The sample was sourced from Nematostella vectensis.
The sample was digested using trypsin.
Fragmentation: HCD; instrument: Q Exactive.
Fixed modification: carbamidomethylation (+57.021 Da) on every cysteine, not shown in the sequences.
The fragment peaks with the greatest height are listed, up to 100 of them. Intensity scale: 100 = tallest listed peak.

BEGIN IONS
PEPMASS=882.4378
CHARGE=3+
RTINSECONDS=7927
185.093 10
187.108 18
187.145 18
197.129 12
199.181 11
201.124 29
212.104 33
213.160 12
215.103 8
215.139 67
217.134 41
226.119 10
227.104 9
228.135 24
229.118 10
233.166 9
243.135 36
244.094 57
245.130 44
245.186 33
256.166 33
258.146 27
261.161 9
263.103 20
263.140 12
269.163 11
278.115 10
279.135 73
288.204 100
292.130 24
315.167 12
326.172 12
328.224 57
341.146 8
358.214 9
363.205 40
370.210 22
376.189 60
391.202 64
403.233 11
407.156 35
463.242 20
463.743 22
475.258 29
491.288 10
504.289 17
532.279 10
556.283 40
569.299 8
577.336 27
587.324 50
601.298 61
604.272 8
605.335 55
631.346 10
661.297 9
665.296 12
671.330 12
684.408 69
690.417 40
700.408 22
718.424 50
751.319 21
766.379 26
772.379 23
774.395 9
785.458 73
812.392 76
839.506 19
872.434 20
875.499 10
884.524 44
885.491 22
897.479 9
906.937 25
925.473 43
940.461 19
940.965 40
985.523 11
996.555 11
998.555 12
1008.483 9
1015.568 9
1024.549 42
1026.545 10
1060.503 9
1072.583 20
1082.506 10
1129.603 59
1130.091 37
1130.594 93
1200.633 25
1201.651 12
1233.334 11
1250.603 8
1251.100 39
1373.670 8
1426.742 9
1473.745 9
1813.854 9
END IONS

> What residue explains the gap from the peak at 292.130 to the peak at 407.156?
Gap of 115.026 observed, consistent with residue mass 115.027 for aspartate (D).

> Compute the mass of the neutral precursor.
2644.292 Da, which is the difference m/z − 1.00728 multiplied by 3.

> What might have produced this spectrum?
* YQDFLVPSYSGGMAGGMVTPIADIR | 99%

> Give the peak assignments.
y2 288.204, b2 292.130, y3 403.233, b3 407.156, y6 684.408, b6 766.379, y7 785.458, y8 884.524, y19++ 940.461, y19++ 13C 940.965, y9 1015.568, y10 1072.583, y11 1129.603, y12 1200.633

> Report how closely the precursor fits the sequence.
Referenced to the computed m/z of 882.4295, the error is +9.5 ppm.

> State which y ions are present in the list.
y2, y3, y6, y7, y8, y9, y10, y11, y12 and y19.

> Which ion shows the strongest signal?
The peak at m/z 288.204 is assigned to y2, which represents the last 2 residues (IR), charge 1+.

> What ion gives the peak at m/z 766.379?
Peak at m/z 766.379, assigned b6: the first 6 residues (YQDFLV), charge 1+.